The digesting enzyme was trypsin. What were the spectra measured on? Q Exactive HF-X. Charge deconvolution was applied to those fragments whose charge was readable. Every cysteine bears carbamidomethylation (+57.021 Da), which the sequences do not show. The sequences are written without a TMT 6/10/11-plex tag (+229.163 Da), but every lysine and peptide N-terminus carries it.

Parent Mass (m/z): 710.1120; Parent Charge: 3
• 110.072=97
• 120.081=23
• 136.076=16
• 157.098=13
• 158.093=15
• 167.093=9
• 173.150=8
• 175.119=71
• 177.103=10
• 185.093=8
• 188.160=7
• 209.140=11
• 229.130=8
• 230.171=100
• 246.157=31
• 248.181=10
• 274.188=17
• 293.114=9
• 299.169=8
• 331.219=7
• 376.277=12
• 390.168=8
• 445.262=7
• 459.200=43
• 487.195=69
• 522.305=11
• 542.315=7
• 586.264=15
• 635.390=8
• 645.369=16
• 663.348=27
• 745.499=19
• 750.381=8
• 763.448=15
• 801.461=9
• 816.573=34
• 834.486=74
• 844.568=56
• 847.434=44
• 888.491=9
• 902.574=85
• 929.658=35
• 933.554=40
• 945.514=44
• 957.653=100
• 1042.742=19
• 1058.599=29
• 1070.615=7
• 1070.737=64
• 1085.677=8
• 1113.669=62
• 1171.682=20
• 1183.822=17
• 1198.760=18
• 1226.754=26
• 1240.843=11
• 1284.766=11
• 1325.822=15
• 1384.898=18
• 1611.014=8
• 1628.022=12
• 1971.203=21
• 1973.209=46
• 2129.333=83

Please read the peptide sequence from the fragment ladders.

For precursor m/z 710.1120 and charge 3+: neutral mass 2127.314 Da.

y series, read from the C-terminus, starting from water plus a proton (19.018):
y1 175.119: +156.101 = R
y2 246.157: +71.038 = A
y? 645.369: +399.212 = a gap of unknown composition
y? 801.461: +156.092 = a gap that could be R, or G + V
y? 888.491: +87.030 = S
y? 945.514: +57.023 = G
y? 1058.599: +113.085 = L/I
y? 1171.682: +113.083 = L/I
y? 1284.766: +113.084 = L/I
Beyond the last y ion, up to the whole peptide (MH+): 843.56 = a gap of unknown composition

Start at 1.007 (a proton) and follow the b series from the N-terminus:
b1 331.219: +330.212 = T with the terminal +229.16
b3 745.499: +414.280 = a gap that could be G + K(+229.16)
b4 844.568: +99.069 = V
b5 957.653: +113.085 = L/I
b6 1070.737: +113.084 = L/I
b7 1183.822: +113.085 = L/I
b8 1240.843: +57.021 = G
b10 1384.898: +144.055 = a gap that could be G + S
b? 1628.022: +243.124 = a gap that could be R + S

Joining the ladders at b 1384.898 and y 801.461: 57.03 = G
Joining the ladders at b 1384.898 and y 645.369: 99.06 = V
Joining the ladders at b 1628.022 and y 645.369: 144.06 = a gap that could be G + S
Joining the ladders at b 1628.022 and y 246.157: 255.15 = a gap that could be R + V

Together the steps give T<414.280>VLLLGSGV<144.06><255.15>AR, with each open stretch written as its mass. I and L are not distinguished.

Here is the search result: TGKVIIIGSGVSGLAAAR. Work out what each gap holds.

GK[TMT6plex] accounts for the 414.280 gap (calc. 414.279).
SG accounts for the 144.06 gap (calc. 144.053).
LAA accounts for the 255.15 gap (calc. 255.158).
The whole peptide comes to 2127.315 Da, against 2127.314 measured.

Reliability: very strong, 99%
Fragment matches: {"y1+": 175.119, "y2+": 246.157, "y7+": 645.369, "y9+": 801.461, "y10+": 888.491, "y11+": 945.514, "y12+": 1058.599, "y13+": 1171.682, "y14+": 1284.766, "b1+": 331.219, "b3+": 745.499, "b4+": 844.568, "b5+": 957.653, "b6+": 1070.737, "b7+": 1183.822, "b8+": 1240.843, "b10+": 1384.898, "b13+": 1628.022, "y1-NH3+": 158.093, "y2-NH3+": 229.130, "a4+": 816.573, "a5+": 929.658, "a6+": 1042.742, "cleaved tag": 230.171}